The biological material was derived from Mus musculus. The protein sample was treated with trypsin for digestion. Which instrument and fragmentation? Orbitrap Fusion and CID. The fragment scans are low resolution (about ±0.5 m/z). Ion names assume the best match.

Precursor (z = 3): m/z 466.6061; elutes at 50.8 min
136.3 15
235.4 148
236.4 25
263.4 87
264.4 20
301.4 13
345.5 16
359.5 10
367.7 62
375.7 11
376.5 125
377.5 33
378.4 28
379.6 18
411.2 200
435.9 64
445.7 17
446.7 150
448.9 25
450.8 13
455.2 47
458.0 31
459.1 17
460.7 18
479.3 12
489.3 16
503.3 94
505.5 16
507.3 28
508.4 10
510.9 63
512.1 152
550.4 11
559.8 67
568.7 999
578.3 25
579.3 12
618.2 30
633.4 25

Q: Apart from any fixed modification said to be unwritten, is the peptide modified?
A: Yep: a TMT 6/10/11-plex tag on K7 and a TMT 6/10/11-plex tag on K8.

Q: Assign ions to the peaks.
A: [(376.5, "y1"), (411.2, "y3^2"), (446.7, "y4^2"), (510.9, "y5^2"), (568.7, "y6^2"), (618.2, "y7^2"), (263.4, "b2"), (507.3, "b4"), (578.3, "b5"), (512.1, "b7^2"), (235.4, "a2"), (377.5, "y1 isotope"), (508.4, "b4 isotope"), (579.3, "b5 isotope")]

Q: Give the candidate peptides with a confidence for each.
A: YVDEASK[+229.1629]K[+229.1629]
Estimated confidence: 99%

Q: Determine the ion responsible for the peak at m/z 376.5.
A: The signal at m/z 376.5 corresponds to y1, namely the last residue (K), charge 1+.

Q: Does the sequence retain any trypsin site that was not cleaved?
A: The peptide has 1, after K7.

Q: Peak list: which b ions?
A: b2, b4, b5 and b7.